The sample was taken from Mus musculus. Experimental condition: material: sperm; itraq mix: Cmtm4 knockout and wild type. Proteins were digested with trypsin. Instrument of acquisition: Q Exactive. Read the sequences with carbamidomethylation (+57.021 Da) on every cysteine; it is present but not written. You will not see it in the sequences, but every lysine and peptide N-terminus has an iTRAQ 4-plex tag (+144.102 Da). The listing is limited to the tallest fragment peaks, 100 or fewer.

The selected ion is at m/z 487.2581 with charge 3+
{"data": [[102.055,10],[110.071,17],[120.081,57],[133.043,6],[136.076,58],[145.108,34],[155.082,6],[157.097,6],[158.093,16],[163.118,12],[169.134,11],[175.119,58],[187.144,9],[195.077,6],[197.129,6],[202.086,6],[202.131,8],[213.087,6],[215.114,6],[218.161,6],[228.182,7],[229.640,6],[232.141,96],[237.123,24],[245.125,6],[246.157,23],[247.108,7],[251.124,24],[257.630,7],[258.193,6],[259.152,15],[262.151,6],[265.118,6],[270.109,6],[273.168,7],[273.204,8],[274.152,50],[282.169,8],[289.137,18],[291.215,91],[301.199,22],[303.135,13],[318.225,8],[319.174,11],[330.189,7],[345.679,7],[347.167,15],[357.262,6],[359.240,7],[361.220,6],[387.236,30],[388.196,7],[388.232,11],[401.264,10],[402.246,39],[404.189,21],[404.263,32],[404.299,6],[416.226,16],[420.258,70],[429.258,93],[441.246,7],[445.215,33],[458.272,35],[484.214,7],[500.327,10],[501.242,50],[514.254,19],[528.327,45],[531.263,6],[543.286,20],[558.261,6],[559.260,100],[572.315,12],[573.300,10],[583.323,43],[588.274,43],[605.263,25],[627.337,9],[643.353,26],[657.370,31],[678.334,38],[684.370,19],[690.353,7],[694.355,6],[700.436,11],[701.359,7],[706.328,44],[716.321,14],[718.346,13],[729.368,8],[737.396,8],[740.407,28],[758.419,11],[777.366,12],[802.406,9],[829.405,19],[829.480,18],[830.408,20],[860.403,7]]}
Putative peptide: HYCIVANPVSR
Confidence: 99%
Mods: only the fixed ones
Elemental formula: C61[13C]3H102N19[15N]O17S
Calculated monoisotopic mass: 1458.7524 Da
Neutral mass: 1458.752 Da
Order not shown by the fragments: Y2-C3
Peak assignments: 175.119 = y1, 136.076 = imm(Y), 458.272 = y4, 145.108 = cleaved tag, 643.353 = y6, 605.263 = b3, 110.071 = imm(H), 158.093 = y1-NH3, 303.135 = b3^2, 718.346 = b4, 572.315 = y5, 282.169 = b1, 441.246 = y4-NH3, 690.353 = a4, 262.151 = y2, 361.220 = y3, 133.043 = imm(C(cam)), 229.640 = y4^2, 245.125 = y2-NH3
Likely interfering peptide: GVQVETISPGDGR/3 at m/z 486.93, with 232.141 = y2, 301.199 = b2, 347.167 = y3, 404.189 = y4, 429.258 = b3, 501.242 = y5, 528.327 = b4, 588.274 = y6, 657.370 = b5, 701.359 = y7, 758.419 = b6, 802.406 = y8